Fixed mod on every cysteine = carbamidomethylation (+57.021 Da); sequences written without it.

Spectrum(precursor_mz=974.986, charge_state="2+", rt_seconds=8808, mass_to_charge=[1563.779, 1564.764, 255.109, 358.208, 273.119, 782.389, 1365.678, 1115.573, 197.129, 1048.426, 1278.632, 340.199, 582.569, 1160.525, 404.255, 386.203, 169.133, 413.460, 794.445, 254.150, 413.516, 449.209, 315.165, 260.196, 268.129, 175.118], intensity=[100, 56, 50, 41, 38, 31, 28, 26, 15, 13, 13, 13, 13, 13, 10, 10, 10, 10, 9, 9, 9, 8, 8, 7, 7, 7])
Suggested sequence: GASGIPTSYSAYYNISVAK
P(correct): 90%
Monoisotopic mass: 1947.9578 Da; Intensity explained: 66%; Backbone bonds with an ion: 7 of 18; Protein: Protein Shroom4 (Shroom4, Q1W617); Position in protein: 1247-1265
Assignments: b4-H2O at 255.109, b4 at 273.119, int. NIS at 315.165, a5 at 358.208, b5 at 386.203, y4 at 404.255, y14++ at 782.389, y7 at 794.445, y10 at 1115.573, y11 at 1278.632, y12 at 1365.678, y14 at 1563.779

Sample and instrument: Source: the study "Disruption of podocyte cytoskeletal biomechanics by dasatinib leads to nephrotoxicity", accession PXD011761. Organism(s): Mus musculus. The sample: strain: conditionally immortalized mouse podocyte line; material: differentiated podocytes (cultured cells); treatment: dasatinib; dose: 2 µM; time: 1 h treatment; extract: phosphotyrosine immunoprecipitation, in-gel trypsin digest. The enzyme used for digestion was trypsin. Data were collected on Q Exactive.